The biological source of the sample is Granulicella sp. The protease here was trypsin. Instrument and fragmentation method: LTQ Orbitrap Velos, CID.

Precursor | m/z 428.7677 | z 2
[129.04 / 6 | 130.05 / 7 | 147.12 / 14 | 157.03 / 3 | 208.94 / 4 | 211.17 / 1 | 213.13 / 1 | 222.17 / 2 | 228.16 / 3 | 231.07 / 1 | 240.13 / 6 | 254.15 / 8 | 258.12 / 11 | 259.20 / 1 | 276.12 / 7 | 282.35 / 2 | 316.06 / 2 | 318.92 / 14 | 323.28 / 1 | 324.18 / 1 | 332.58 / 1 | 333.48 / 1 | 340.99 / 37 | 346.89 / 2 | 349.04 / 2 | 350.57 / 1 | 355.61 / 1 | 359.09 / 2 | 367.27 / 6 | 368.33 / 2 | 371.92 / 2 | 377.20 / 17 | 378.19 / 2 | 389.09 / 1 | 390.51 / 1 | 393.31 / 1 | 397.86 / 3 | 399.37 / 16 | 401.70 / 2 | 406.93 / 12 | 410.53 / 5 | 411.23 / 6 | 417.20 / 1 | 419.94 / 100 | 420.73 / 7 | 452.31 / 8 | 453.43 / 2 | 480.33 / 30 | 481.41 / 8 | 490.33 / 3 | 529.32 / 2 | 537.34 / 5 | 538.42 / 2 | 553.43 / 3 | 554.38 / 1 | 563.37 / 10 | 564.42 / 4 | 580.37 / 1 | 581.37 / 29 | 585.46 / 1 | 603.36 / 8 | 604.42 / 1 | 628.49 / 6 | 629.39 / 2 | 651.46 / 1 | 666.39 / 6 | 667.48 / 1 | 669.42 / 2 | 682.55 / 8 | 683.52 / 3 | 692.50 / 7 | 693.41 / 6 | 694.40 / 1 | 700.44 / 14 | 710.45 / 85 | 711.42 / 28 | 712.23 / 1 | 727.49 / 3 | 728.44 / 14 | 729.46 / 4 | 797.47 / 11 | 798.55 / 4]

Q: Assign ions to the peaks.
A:
| m/z | ion |
|---|---|
| 377.20 | y3 |
| 603.36 | y5 |
| 700.44 | y6 |
| 254.15 | b2 |
| 480.33 | b4 |
| 581.37 | b5 |
| 710.45 | b6 |
| 563.37 | b5-H2O |
| 693.41 | b6-NH3 |
| 378.19 | y3 isotope |

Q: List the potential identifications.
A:
#1 RPLITEK (very strong)

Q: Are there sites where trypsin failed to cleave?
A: Missed sites: 0.